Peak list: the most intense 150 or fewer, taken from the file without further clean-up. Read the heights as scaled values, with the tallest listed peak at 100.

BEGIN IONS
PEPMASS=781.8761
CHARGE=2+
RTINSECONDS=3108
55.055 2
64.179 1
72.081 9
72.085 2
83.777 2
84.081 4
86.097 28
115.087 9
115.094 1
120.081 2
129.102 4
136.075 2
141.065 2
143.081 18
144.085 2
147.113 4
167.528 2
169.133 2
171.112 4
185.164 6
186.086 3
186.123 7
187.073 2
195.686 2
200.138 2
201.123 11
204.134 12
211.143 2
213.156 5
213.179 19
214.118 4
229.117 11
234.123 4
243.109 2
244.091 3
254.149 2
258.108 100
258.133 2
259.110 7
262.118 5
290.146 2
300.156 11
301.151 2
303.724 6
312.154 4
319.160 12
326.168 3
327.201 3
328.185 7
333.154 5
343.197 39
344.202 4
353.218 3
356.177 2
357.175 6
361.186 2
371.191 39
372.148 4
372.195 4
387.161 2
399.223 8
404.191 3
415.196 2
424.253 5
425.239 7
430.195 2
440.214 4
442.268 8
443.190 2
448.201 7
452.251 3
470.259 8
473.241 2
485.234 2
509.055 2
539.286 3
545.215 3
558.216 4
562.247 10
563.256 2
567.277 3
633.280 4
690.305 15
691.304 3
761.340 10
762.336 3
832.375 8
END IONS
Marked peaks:
b3: 258.108
b4: 371.191
a4: 343.197
imm(L/I): 86.097
b2: 143.081
y7: 690.305
y3: 319.160
y2: 204.134
int(DL-28): 201.123
int(ADL): 300.156
int(DL): 229.117
y8: 761.340
y5: 562.247
imm(V): 72.081
a2: 115.087
int(ADLV): 399.223
y9: 832.375
a5: 442.268
b5: 470.259
int(DLV): 328.185
y2-18: 186.123
b3 iso1: 259.110
y4: 448.201
int(NF): 262.118
int(NFA): 333.154
y1: 147.113
b4 iso1: 372.195
y1-18: 129.102
imm(K-17): 84.081
int(VN): 214.118
y6: 633.280
a4 iso1: 344.202
int(GANE): 372.148
int(NF-28): 234.123
y8 iso1: 762.336
int(NFAA): 404.191
b5-18: 452.251
b6-17: 567.277
int(NE): 244.091
y5-17: 545.215
int(AN): 186.086
int(LVN): 327.201
y7 iso1: 691.304
y4-18: 430.195
int(GAN): 243.109
y3-18: 301.151
imm(F): 120.081
b2 iso1: 144.085
int(VNF): 361.186
Best candidate: AADLVNFAAGANEDGK
Reliability: 99%
Chemical formula: C66H103N19O25
Share of listed intensity explained: 80%
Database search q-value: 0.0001
Protein's organism: Fructobacillus tropaeoli
Neutral mass: 1561.738 Da
Residues the ladder does not order: N6-F7

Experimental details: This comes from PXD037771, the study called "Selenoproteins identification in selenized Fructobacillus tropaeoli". In terms of species, the sample is from Fructobacillus tropaeoli. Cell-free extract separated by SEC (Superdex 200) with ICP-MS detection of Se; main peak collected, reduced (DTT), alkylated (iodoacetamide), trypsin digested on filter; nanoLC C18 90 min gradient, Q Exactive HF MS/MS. Conditions of this sample: strain: CRL 2034; material: cell-free extract; medium: MRSf; time: 24 h growth; extract: size-exclusion chromatography selenium peak fraction, trypsin digest. Peptides were produced with trypsin as the protease. Spectra from Q Exactive HF, fragmentation method HCD.